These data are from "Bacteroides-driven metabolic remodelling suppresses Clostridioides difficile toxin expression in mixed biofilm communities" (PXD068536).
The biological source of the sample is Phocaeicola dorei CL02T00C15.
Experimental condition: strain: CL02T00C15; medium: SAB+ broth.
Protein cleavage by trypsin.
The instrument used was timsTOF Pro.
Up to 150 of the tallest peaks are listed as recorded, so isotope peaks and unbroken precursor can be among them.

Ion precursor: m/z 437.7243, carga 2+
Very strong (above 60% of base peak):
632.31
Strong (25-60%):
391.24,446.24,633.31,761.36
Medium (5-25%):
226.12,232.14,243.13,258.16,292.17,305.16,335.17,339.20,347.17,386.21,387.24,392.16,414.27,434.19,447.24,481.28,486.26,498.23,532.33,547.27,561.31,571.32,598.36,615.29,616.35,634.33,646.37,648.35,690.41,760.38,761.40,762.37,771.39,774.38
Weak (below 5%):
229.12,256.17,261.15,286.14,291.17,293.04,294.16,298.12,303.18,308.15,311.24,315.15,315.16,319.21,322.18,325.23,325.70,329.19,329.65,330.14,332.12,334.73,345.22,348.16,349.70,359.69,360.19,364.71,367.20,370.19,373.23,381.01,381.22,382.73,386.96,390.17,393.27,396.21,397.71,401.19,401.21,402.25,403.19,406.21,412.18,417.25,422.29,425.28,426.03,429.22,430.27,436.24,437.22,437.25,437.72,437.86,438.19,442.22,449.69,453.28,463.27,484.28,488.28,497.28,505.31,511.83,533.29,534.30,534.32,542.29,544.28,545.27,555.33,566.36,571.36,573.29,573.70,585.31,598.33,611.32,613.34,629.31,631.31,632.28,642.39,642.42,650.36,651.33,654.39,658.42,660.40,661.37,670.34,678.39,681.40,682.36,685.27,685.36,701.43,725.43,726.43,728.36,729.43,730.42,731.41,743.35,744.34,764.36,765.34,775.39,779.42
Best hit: LEWVDGR [99%]
Modifications: none
Calculated monoisotopic mass: 873.4345 Da
Explained intensity: 32%
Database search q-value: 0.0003
Measured neutral mass: 873.434 Da
Annotated peaks: y5 (632.31) | y4 (446.24) | y5 isotope (633.31) | y6 (761.36) | y3 (347.17) | y4 isotope (447.24) | y6 isotope (762.37) | y2 (232.14) | b2 (243.13) | y5-NH3 (615.29) | prec++ (437.72) | y6-NH3 (744.34) | y3-NH3 (330.14) | y6-H2O (743.35) | a3 (401.21) | b3 (429.22)